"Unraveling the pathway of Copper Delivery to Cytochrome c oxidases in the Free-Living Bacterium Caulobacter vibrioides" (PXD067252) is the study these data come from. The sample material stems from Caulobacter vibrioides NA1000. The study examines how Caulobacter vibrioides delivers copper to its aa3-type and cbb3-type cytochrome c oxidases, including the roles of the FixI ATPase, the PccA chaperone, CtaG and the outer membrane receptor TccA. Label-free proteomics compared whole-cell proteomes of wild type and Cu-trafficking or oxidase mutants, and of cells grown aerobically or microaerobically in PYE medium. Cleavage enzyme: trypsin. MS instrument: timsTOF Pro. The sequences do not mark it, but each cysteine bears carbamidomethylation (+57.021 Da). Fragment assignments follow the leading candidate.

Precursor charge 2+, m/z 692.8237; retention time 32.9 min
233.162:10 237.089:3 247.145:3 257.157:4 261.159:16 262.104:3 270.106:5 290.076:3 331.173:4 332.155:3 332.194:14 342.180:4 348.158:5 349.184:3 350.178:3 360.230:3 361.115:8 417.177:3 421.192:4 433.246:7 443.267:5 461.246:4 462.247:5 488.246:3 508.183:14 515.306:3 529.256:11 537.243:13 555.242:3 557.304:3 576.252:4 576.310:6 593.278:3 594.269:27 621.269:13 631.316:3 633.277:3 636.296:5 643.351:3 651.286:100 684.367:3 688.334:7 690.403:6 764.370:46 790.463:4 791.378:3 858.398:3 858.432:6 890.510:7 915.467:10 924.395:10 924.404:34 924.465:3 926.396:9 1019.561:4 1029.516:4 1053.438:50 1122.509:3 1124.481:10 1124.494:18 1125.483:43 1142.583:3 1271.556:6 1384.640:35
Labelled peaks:
* 233.162 = a2
* 261.159 = b2
* 331.173 = y3-H2O
* 332.155 = y3-NH3
* 332.194 = b3
* 348.158 = int FAE
* 349.184 = y3
* 361.115 = int AEC
* 433.246 = a4
* 461.246 = b4
* 508.183 = int FAEC
* 537.243 = y5
* 576.252 = y6-H2O
* 593.278 = a5
* 594.269 = y6
* 621.269 = b5
* 633.277 = y7-H2O
* 651.286 = y7
* 764.370 = y8
* 791.378 = b7
* 924.404 = y9
* 1053.438 = y10
* 1124.481 = y11
* 1271.556 = y12
* 1384.640 = precursor
Peptide call: IFAECLGGGMSSR, secure
Calculated mass: 1383.6275 Da
Precursor mass error: +3.9 ppm
Source protein: Zinc protease (CCNA_03509, A0A0H3CBS2)
Protein's organism: Caulobacter vibrioides
Observed mass: 1383.633 Da